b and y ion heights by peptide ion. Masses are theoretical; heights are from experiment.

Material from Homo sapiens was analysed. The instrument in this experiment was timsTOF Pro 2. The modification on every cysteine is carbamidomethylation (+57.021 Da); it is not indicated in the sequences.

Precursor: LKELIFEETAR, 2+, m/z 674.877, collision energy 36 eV
[242.186, 52] [b2] [246.156, 28] [y2] [347.204, 49] [y3] [371.229, 73] [b3]
[476.246, 38] [y4] [484.313, 52] [b4] [597.397, 27] [b5] [605.289, 74] [y5]
[744.465, 43] [b6] [752.357, 94] [y6] [865.441, 74] [y7] [978.525, 66] [y8]
[1107.568, 100] [y9] [1235.663, 18] [y10]

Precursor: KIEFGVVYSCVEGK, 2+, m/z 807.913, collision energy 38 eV
[333.177, 27] [y3] [371.229, 100] [b3] [575.319, 11] [b5] [592.276, 43] [y5]
[674.387, 28] [b6] [679.308, 97] [y6] [842.371, 37] [y7] [941.440, 27] [y8]
[1097.530, 35] [y10] [1244.598, 27] [y11] [1373.641, 51] [y12] [1468.714, 12] [b13]

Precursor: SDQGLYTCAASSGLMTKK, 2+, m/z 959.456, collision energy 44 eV
[331.125, 93] [b3] [376.255, 13] [y3] [388.146, 60] [b4] [501.230, 100] [b5]
[507.296, 32] [y4] [664.294, 55] [b6] [677.401, 14] [y6] [764.433, 48] [y7]
[851.466, 28] [y8] [922.503, 68] [y9] [993.540, 39] [y10] [996.409, 13] [b9]
[1153.570, 25] [y11] [1254.618, 24] [y12] [1298.532, 46] [b13] [1417.681, 60] [y13]
[1587.787, 12] [y15]

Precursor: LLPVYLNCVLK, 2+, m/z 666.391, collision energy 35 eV
[260.197, 24] [y2] [324.228, 13] [b3] [359.265, 31] [y3] [519.296, 54] [y4]
[586.360, 25] [b5] [633.339, 16] [y5] [746.423, 28] [y6] [909.486, 100] [y7]
[1008.555, 50] [y8] [1105.607, 51] [y9]

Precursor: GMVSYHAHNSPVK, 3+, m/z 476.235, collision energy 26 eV
[246.181, 20] [y2] [343.234, 42] [y3] [430.266, 19] [y4] [442.198, 65] [b8²⁺]
[445.236, 49] [y8²⁺] [526.767, 37] [y9²⁺] [538.233, 57] [b5] [544.309, 9] [y5]
[570.283, 100] [y10²⁺] [619.817, 67] [y11²⁺] [640.796, 20] [b12²⁺] [681.368, 11] [y6]
[752.405, 63] [y7] [889.464, 38] [y8]

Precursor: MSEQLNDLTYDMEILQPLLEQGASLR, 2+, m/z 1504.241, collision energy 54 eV
[503.294, 49] [y5] [589.265, 14] [b5] [631.352, 15] [y6] [760.395, 74] [y7]
[1032.467, 36] [b9] [1083.616, 88] [y10] [1195.530, 53] [b10] [1211.674, 67] [y11]
[1324.758, 100] [y12]

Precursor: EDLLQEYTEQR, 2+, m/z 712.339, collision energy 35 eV
[245.077, 27] [b2] [303.178, 5] [y2] [358.161, 100] [b3] [432.220, 13] [y3]
[471.245, 28] [b4] [533.268, 28] [y4] [599.304, 5] [b5] [696.331, 32] [y5]
[825.374, 61] [y6] [953.432, 45] [y7] [1066.516, 55] [y8] [1179.600, 13] [y9]

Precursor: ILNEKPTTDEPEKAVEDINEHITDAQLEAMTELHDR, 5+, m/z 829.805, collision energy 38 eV
[385.693, 18] [y6²⁺] [427.205, 8] [y3] [451.213, 100] [y7²⁺] [470.261, 9] [b4]
[486.732, 55] [y8²⁺] [506.769, 45] [b9²⁺] [540.289, 36] [y4] [598.356, 8] [b5]
[607.795, 16] [y10²⁺] [669.331, 52] [y5] [770.379, 29] [y6] [815.380, 41] [y14²⁺]
[901.420, 31] [y7] [955.473, 38] [b17²⁺] [972.457, 27] [y8] [1012.531, 16] [b9]
[1069.037, 31] [b19²⁺] [1101.499, 46] [y9] [1118.537, 41] [y19²⁺] [1214.583, 30] [y10]
[1367.669, 21] [b12] [1522.757, 35] [b27²⁺]